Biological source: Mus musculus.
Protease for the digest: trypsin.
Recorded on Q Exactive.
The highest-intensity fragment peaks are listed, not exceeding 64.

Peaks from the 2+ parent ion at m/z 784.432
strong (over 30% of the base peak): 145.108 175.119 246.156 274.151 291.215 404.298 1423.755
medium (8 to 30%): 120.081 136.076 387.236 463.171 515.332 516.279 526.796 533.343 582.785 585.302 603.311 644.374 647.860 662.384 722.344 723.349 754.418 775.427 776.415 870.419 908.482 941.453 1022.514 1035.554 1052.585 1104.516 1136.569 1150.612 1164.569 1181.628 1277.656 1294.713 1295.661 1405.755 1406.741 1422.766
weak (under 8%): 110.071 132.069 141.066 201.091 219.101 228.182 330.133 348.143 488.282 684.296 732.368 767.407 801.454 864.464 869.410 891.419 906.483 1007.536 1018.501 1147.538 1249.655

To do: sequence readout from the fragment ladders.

The neutral mass of the precursor (m/z 784.432, 2+) is 1566.849 Da.

y series, read from the C-terminus, starting from water plus a proton (19.018):
y1 291.215: +272.197 = K(+144.10)
y2 404.298: +113.083 = L/I
y3 533.343: +129.045 = E
y4 662.384: +129.041 = E
y 1052.585: +390.201 = an unresolved gap
y 1181.628: +129.043 = E
y 1294.713: +113.085 = L/I
Last y -> MH+ (whole peptide): 273.14 = E with the terminal +144.10

Here is the b series, read from the N-terminus and starting from a proton (1.007):
b1 274.151: +273.144 = E with the terminal +144.10
b2 387.236: +113.085 = L/I
b3 516.279: +129.043 = E
b4 603.311: +87.032 = S
b6 906.483: +303.172 = possibly F + R
b8 1164.569: +258.086 = a mass that would fit E + E
b9 1277.656: +113.087 = L/I
Subtracting water and the last b ion from MH+: 272.19 = K(+144.10)

These steps get as far as (+144.10)-ELES{303.172}EELK(+144.10), leaving the gaps open. Any L could be I.

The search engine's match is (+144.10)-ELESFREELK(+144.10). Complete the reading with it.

Gap 303.172 -> FR (303.170)
Calculated mass 1566.850 Da; observed 1566.849 Da.

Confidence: secure, 99%
Labelled peaks: 120.081 -> immonium F, 145.108 -> cleaved tag, 246.156 -> a1, 274.151 -> b1, 291.215 -> y1, 387.236 -> b2, 404.298 -> y2, 488.282 -> a3, 515.332 -> y3-H2O, 516.279 -> b3, 526.796 -> y7^2+, 533.343 -> y3, 582.785 -> b8^2+, 585.302 -> b4-H2O, 603.311 -> b4, 644.374 -> y4-H2O, 647.860 -> y9^2+, 662.384 -> y4, 732.368 -> b5-H2O, 775.427 -> precursor-H2O^2+, 801.454 -> y5-NH3, 906.483 -> b6, 1018.501 -> b7-NH3, 1035.554 -> y7-NH3, 1052.585 -> y7, 1136.569 -> a8, 1147.538 -> b8-NH3, 1164.569 -> b8, 1181.628 -> y8, 1249.655 -> a9, 1277.656 -> b9, 1294.713 -> y9